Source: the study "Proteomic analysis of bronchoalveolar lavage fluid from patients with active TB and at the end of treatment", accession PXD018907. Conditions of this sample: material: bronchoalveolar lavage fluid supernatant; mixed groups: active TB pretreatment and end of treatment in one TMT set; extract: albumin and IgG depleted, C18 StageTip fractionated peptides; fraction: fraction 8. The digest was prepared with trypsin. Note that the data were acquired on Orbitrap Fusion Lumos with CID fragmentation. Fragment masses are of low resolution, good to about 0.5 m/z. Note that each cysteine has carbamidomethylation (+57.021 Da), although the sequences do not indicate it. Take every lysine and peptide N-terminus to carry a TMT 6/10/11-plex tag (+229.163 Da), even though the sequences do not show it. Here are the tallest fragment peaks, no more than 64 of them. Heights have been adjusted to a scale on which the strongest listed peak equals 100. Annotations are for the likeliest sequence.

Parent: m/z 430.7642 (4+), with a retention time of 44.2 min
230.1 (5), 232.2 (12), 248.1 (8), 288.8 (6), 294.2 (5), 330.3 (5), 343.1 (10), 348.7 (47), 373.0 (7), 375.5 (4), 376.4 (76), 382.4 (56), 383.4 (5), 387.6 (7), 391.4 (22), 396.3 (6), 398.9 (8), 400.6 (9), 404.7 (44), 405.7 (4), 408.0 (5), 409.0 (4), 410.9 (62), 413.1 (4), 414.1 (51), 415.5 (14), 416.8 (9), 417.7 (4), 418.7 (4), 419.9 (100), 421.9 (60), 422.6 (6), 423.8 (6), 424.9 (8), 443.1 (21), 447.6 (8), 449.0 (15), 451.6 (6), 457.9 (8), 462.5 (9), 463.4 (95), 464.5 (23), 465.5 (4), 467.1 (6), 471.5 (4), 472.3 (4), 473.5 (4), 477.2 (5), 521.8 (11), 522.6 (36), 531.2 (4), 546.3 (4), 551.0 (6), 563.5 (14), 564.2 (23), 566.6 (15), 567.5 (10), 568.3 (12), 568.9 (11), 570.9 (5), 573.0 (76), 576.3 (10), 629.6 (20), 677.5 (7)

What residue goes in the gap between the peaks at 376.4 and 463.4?
Observed 87.0, residue mass 87.0, matched to serine (S).

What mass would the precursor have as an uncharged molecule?
Neutral mass: 1719.028 Da; formula: (m/z − 1.00728) × 4.

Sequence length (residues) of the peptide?
It contains 9 residues.

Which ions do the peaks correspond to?
- b7+++, 419.9
- y2+, 463.4
- b6++, 573.0
- y1+, 376.4
- b5+++, 348.7
- b5++, 522.6
- y2+ iso1, 464.5
- b3++, 391.4
- b7++, 629.6
- y2++, 232.2
- y3+, 576.3
- y4+, 677.5

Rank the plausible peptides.
  KGHFDTLSK [99%]

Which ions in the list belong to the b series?
b3, b5, b6 and b7.

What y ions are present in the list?
y1, y2, y3 and y4.